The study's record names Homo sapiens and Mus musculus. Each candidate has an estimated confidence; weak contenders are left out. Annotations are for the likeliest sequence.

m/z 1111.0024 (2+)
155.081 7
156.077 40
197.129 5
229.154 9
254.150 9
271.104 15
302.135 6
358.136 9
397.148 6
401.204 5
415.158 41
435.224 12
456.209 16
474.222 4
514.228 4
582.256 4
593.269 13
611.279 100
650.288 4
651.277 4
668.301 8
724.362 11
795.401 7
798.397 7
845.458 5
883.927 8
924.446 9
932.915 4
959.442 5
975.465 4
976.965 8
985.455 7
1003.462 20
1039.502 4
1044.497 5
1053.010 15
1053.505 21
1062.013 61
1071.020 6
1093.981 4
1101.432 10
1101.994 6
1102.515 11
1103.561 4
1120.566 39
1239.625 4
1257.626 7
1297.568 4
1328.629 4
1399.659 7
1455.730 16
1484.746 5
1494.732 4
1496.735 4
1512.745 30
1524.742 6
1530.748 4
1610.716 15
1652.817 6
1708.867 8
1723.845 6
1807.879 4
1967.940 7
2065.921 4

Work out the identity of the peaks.
156.08 (y1); 271.10 (y2); 358.14 (y3); 415.16 (y4); 514.23 (y5); 611.28 (y6); 724.36 (y7); 795.40 (y8); 924.45 (y9); 1120.57 (y11); 1257.63 (y12); 1455.73 (y14); 932.92 (y18++); 1101.43 (b11); 1297.57 (b13); 1610.72 (b16); 2065.92 (b21); 397.15 (y4-H2O); 593.27 (y6-H2O); 1239.63 (y12-H2O); 1524.74 (y15-H3PO4); 798.40 (y16-H3PO4++); 883.93 (y18-H3PO4++); 976.97 (y20-H3PO4++); 582.26 (b7-NH3); 668.30 (b8-H3PO4); 1003.46 (b11-H3PO4); 1328.63 (b14-H3PO4); 1399.66 (b15-H3PO4); 1512.75 (b16-H3PO4); 1708.87 (b18-H3PO4); 1967.94 (b21-H3PO4); 1062.01 (prec-H3PO4++); 1101.99 (prec-H2O++); 197.13 (int PV); 254.15 (int PVG); 456.21 (int PVGSD)

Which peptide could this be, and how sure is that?
GLGEGNAS(+79.97)PTHPVEALPVGSDH
Match confidence: 99%
Not ruled out: -